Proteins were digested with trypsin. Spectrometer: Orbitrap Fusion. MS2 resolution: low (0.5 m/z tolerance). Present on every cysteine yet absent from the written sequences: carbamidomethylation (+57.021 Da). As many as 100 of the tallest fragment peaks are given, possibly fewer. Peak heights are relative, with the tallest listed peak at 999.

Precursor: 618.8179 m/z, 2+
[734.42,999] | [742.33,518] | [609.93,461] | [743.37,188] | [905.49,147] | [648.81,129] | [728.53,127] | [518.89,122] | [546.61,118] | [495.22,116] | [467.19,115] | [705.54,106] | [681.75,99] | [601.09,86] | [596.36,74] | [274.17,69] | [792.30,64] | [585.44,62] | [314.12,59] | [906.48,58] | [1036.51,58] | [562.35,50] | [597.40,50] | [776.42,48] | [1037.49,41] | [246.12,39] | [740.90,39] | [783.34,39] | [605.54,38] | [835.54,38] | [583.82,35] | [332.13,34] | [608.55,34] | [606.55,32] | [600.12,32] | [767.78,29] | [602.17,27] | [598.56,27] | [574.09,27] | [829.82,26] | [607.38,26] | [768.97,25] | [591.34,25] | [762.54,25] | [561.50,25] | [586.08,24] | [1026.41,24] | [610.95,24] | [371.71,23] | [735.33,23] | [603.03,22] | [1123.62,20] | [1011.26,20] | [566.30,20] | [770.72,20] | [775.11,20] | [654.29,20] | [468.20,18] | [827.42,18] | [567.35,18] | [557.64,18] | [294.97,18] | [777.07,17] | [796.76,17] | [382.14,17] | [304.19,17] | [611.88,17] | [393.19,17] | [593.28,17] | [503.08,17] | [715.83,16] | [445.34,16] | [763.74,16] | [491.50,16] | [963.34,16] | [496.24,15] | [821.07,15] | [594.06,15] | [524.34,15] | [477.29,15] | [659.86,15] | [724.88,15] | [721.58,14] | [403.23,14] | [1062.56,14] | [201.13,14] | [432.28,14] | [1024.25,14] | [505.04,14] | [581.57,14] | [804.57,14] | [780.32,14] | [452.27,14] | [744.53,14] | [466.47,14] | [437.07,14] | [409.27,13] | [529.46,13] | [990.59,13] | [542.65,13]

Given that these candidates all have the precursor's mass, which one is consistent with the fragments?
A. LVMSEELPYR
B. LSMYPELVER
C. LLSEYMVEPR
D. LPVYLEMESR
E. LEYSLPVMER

Answer: B
Matched b and y ion counts: 5 for A, 14 for B, 5 for C, 6 for D and 6 for E.

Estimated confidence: 99%
Fragment matches: y6 = 742.33; precursor-H2O^2 = 609.93; y6+i = 743.37; y7 = 905.49; y8^2 = 518.89; b4 = 495.22; a4 = 467.19; b3-H2O = 314.12; y7+i = 906.48; y8 = 1036.51; y9^2 = 562.35; y8+i = 1037.49; b3 = 332.13; y6^2 = 371.71; y9 = 1123.62; b4+i = 496.24